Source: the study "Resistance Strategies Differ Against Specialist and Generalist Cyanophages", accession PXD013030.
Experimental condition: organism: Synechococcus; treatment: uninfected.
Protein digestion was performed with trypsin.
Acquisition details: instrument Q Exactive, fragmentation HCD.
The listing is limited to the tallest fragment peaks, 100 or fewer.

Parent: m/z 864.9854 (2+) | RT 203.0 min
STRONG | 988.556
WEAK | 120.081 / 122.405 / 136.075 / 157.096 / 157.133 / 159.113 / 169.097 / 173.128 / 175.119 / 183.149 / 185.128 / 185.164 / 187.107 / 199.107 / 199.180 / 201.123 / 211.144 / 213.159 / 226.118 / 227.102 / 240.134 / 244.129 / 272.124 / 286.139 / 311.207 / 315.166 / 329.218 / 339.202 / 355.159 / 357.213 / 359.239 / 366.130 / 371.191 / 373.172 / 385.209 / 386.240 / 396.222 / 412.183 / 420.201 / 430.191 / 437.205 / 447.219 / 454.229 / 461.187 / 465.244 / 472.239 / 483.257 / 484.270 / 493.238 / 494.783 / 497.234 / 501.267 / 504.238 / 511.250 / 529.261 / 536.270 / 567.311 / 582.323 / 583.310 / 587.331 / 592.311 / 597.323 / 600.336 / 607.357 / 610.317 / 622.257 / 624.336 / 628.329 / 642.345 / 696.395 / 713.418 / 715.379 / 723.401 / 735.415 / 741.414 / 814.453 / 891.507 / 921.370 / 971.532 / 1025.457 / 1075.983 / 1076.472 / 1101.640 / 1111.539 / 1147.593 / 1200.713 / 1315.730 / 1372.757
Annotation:
immonium F	120.081
b2	157.096
internal-AL-CO	157.133
internal-SI-CO	173.128
y1	175.119
internal-IP-CO	183.149
internal-AL	185.128
internal-VI-CO	185.164
internal-SI	201.123
internal-IP	211.144
internal-VI	213.159
b3-H2O	226.118
b3	244.129
internal-GDV	272.124
internal-IGD	286.139
internal-GSIG	315.166
a4	329.218
b4-H2O	339.202
b4	357.213
y3	359.239
internal-SIGD	373.172
internal-IGDV	385.209
b5-H2O	396.222
internal-PGVQT	483.257
y9(2+)	494.783
a6	501.267
b6-H2O	511.250
b6	529.261
a7	600.336
y5	607.357
b7-H2O	610.317
b7	628.329
a8	713.418
b8-H2O	723.401
y6	735.415
b8	741.414
y8	891.507
y9-NH3	971.532
y9	988.556
y10	1101.640
y11	1200.713
y12	1315.730
y13	1372.757
Likeliest peptide: VGSIGDVIPGVQTFALR - 99%
Mods: none
Theoretical neutral mass: 1727.9570 Da
Intensity explained: 76%
Backbone bonds with an ion: 12 of 16
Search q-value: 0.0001